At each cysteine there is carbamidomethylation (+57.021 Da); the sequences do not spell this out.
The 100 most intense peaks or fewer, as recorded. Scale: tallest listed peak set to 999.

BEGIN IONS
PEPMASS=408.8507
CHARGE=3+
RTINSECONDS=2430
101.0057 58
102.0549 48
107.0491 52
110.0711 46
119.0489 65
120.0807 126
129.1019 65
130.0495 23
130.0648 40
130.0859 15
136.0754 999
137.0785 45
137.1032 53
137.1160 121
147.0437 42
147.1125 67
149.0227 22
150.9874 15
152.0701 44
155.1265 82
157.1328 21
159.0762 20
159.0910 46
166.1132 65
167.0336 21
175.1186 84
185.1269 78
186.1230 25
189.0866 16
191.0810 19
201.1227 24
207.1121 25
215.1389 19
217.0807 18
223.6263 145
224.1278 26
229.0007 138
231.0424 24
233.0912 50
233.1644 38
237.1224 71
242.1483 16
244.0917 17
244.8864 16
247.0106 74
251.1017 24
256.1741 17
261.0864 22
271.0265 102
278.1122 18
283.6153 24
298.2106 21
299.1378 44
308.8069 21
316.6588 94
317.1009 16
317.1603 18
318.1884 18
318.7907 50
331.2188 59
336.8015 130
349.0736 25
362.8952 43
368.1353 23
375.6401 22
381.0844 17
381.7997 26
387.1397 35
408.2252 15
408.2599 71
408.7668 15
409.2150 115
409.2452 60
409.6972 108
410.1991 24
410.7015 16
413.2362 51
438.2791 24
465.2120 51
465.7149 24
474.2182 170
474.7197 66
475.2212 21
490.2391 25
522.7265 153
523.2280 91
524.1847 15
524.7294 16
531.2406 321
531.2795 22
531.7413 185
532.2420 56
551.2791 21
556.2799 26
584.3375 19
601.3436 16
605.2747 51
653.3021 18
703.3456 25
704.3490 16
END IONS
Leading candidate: YNEWADDRR, probability 98%
Molecular formula: C52H73N17O18
Mass error: -1.4 ppm
Order taken from the database: E3-W4, A5-D6
Annotated peaks: 102.0549 [imm E], 136.0754 [imm Y], 137.0785 [imm Y isotope], 159.0910 [imm W], 166.1132 [y2^2], 175.1186 [y1], 223.6263 [y3^2], 224.1278 [y3^2 isotope], 244.0917 [int NE], 261.0864 [b2-17], 278.1122 [b2], 316.6588 [y5^2], 317.1603 [y5^2 isotope], 331.2188 [y2], 465.2120 [y7-18^2], 465.7149 [y7-18^2 isotope], 474.2182 [y7^2], 474.7197 [y7^2 isotope], 475.2212 [y7^2 2nd isotope], 522.7265 [y8-17^2], 523.2280 [y8-17^2 isotope], 531.2406 [y8^2], 531.7413 [y8^2 isotope], 532.2420 [y8^2 2nd isotope]

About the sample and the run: Organism: Homo sapiens. The protease here was trypsin. Fragmentation by HCD.